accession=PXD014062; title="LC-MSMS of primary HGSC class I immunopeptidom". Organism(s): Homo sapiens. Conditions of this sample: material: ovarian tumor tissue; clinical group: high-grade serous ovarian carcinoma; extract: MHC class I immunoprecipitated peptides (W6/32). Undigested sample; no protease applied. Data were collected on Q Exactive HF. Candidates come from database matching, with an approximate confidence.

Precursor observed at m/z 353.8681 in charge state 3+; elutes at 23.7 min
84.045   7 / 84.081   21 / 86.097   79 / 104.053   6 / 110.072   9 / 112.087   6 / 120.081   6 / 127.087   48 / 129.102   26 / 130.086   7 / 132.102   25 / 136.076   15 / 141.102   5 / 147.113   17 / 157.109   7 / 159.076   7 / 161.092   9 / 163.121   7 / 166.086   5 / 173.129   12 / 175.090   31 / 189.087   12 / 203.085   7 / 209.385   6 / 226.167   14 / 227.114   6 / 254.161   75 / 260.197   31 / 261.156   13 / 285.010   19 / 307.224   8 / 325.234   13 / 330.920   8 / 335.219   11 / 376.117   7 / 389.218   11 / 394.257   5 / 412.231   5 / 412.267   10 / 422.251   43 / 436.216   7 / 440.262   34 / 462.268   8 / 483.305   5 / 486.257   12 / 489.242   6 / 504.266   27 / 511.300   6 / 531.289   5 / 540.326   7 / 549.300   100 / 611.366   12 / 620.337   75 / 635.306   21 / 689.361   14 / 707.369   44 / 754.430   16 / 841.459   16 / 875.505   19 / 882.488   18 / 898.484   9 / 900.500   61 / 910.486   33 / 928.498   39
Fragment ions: y1 +L 132.102 | y4 +RSS 462.268 | y5 +S 549.300 | y6 +A 620.337 | y7 +S 707.369 | b2 +RP 254.161 | b4 +VS 440.262 | b5 +A 511.300 | b7 +SR 754.430 | b8 +S 841.459 | b9 +S 928.498 | y5-H2O 531.289 | y7-H2O 689.361 | b3-H2O 335.219 | b4-H2O 422.251 | b8-H2O 2+ 412.231 | b9-H2O 910.486 | a2 226.167 | a3 325.234 | a4 412.267 | a5 483.305 | a9 900.500 | int. SA 159.076 | L/I immonium 86.097 | R-NH3 immonium 112.087
Proposed peptides: {"RPVSASRSSL": "almost certain"}
Molecular formula: C43H78N16O15 | Monoisotopic mass: 1058.5833 Da | Protein: Emerin (EMD, P50402) | Position in protein: 168-177 | Neutral mass: 1058.582 Da